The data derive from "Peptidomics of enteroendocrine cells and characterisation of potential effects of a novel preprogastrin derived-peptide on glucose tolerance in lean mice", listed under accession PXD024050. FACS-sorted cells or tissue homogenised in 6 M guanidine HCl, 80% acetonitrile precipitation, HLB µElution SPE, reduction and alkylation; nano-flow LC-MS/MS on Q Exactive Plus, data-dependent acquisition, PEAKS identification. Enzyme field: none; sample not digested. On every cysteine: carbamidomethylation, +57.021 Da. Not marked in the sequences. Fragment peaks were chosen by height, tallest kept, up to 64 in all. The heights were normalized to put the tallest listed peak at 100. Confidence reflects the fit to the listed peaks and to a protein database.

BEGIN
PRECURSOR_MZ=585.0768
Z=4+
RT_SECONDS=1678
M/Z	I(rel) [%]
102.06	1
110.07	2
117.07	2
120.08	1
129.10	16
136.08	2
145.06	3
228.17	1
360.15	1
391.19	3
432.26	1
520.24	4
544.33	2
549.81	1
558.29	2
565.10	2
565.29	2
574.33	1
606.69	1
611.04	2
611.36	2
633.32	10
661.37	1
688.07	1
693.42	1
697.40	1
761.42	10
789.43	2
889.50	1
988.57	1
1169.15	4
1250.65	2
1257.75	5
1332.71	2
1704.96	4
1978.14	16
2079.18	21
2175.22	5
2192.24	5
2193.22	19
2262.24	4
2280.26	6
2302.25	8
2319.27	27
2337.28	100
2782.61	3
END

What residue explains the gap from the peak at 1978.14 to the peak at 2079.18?
The interval measures 101.04 and matches threonine (T), residue mass 101.05.

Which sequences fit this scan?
{"GSNTFSRTTKAVVVKKIETRD": 0.99}

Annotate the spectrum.
Imm-E: 102.06
a2: 117.07
Imm-F: 120.08
b2: 145.06
int VK: 228.17
b4: 360.15
y3: 391.19
y4: 520.24
y9^2+: 544.33
b17^3+: 606.69
y16^3+: 611.04
y5: 633.32
y12^2+: 693.42
y6: 761.42
y7: 889.50
y8: 988.57
precursor^2+: 1169.15
b12: 1250.65
y11: 1257.75
b13-17: 1332.71
b16: 1704.96
y17: 1978.14
y18: 2079.18
y19-18: 2175.22
y19: 2193.22
y20-18: 2262.24
y20: 2280.26
precursor: 2337.28

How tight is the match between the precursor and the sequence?
theoretical_mz=585.0776; error=-1.3 ppm.